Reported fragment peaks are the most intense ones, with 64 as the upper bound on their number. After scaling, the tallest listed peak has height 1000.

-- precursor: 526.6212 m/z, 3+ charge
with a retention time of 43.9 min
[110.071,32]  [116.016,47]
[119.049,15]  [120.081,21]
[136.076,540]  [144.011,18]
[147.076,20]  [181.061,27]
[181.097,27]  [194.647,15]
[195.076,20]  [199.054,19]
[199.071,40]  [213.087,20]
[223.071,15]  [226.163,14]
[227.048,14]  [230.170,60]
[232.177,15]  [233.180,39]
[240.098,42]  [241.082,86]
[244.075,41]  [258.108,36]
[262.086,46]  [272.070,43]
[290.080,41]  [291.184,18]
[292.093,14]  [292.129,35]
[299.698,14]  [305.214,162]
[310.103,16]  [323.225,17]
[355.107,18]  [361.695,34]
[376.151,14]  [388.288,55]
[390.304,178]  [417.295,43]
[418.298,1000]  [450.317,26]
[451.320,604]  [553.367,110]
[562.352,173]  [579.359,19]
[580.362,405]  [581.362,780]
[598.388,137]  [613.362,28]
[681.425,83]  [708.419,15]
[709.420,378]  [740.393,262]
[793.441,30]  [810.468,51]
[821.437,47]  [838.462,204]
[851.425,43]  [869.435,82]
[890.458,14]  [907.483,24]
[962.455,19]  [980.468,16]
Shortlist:
1) (+304.21)-LYQEC(+57.02)EK(+304.21) [confident, 99%]
PTMs: a TMTpro tag on the N-terminus, carbamidomethylation on C5 and a TMTpro tag on K7
Molecular formula: C57[13C]14H114N12[15N]4O21S
Calculated mass: 1576.8416 Da
Source protein: Heat shock 70 kDa protein 4L (Hspa4l, F7F2F3)
Residues: 445-451
Measured neutral mass: 1576.842 Da
Residues the ladder does not order: none
What each peak is:
136.076 immonium Y
226.163 y1²⁺
240.098 int(QE-H2O)
258.108 int(QE)
262.086 int(EC(+57.02)-CO)
272.070 int(EC(+57.02)-H2O)
290.080 int(EC(+57.02))
292.129 int(YQ)
305.214 tag ion
361.695 y3-H2O²⁺
390.304 a1
418.298 b1
451.320 y1
553.367 a2
562.352 y2-H2O
580.362 y2
581.362 b2
681.425 a3
709.420 b3
740.393 y3
810.468 a4
821.437 b4-NH3
838.462 b4
851.425 y4-H2O
869.435 y4

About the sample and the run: Species sampled: Rattus norvegicus. Recorded for this sample: material: hippocampus; time: aged (70 weeks old at start); tmt mix: ethanol gavage and water gavage rats; fraction: 2. enzyme=trypsin. Acquired on Q Exactive HF.